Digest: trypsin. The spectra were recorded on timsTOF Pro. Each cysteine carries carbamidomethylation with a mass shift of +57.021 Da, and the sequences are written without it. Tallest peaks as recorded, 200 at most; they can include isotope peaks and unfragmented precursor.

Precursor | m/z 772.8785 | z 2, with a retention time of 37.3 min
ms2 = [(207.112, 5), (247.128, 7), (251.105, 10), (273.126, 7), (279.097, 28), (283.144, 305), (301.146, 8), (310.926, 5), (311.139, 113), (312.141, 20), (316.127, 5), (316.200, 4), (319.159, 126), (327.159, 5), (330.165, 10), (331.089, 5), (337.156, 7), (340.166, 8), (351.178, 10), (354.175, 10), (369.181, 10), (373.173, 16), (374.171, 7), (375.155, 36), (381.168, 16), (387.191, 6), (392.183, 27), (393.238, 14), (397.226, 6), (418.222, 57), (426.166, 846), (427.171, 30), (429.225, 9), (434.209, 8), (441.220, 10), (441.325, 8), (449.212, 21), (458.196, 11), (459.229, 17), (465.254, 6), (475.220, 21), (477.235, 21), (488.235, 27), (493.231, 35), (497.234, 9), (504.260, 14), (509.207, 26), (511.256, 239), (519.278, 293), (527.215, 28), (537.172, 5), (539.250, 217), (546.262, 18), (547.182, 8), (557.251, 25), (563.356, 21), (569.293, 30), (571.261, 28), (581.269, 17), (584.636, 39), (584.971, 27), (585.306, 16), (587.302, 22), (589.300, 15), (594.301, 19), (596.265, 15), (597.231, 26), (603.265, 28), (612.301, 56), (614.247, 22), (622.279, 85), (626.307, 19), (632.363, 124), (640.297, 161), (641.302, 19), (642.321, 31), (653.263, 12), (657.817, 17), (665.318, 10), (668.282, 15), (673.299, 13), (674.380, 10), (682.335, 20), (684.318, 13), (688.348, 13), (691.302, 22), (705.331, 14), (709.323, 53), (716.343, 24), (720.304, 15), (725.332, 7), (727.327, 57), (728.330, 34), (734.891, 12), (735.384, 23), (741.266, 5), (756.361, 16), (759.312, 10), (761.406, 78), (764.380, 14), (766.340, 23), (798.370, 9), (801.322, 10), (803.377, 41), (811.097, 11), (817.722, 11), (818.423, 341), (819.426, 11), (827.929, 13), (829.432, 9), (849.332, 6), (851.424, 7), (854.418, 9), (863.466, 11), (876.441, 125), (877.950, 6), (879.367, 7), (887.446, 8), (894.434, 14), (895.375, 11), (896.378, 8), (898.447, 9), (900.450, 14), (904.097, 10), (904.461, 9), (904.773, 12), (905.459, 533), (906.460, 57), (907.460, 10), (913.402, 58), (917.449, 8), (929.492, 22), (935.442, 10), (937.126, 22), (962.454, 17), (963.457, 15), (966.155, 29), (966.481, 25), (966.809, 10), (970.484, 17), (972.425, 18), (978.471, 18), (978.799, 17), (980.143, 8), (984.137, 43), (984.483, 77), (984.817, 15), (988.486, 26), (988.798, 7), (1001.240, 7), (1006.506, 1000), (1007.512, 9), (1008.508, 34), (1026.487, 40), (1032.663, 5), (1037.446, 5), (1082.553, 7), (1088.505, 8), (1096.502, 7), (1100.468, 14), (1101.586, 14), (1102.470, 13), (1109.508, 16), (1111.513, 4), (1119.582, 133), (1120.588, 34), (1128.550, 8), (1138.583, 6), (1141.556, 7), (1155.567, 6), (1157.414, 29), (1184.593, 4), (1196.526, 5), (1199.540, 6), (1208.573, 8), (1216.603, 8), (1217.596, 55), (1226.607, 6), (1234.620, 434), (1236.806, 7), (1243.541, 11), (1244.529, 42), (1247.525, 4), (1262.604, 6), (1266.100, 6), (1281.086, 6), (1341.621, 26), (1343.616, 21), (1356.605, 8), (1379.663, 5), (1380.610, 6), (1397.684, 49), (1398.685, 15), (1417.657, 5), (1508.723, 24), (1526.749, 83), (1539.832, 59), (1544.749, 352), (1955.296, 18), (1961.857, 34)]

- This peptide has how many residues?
  14 residues in total.

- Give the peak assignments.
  {"319.159": "y3 +DGK", "418.222": "y4 +V", "519.278": "y5 +T", "632.363": "y6 +I", "761.406": "y7 +E", "818.423": "y8 +G", "905.459": "y9 +S", "1006.506": "y10 +T", "1119.582": "y11 +I", "1234.620": "y12 +D", "1397.684": "y13 +Y", "311.139": "b2 +FY", "426.166": "b3 +D", "539.250": "b4 +I", "640.297": "b5 +T", "727.327": "b6 +S", "913.402": "b8 +GE", "1026.487": "b9 +I", "1226.607": "b11 +TV", "1341.621": "b12 +D", "301.146": "y3-H2O", "887.446": "y9-H2O", "988.486": "y10-H2O", "1101.586": "y11-H2O", "1216.603": "y12-H2O", "1217.596": "y12-NH3", "1379.663": "y13-H2O", "622.279": "b5-H2O", "709.323": "b6-H2O", "766.340": "b7-H2O", "895.375": "b8-H2O", "1109.508": "b10-H2O", "1208.573": "b11-H2O", "1380.610": "b13-H2O", "283.144": "a2", "511.256": "a4", "612.301": "a5", "1544.749": "precursor", "251.105": "internal YD-CO", "279.097": "internal YD", "330.165": "internal DIT", "373.173": "internal TVDG", "392.183": "internal YDI", "493.231": "internal YDIT", "312.141": "b2 isotope", "427.171": "b3 isotope", "641.302": "b5 isotope", "728.330": "b6 isotope", "819.426": "y8 isotope", "896.378": "b8-H2O isotope", "906.460": "y9 isotope", "907.460": "y9 2nd isotope", "1007.512": "y10 isotope", "1120.588": "y11 isotope", "1398.685": "y13 isotope"}

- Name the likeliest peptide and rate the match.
  FYDITSGEITVDGK
Estimated confidence: 99%

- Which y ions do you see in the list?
  y3, y4, y5, y6, y7, y8, y9, y10, y11, y12 and y13.

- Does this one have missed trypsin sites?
  It has none.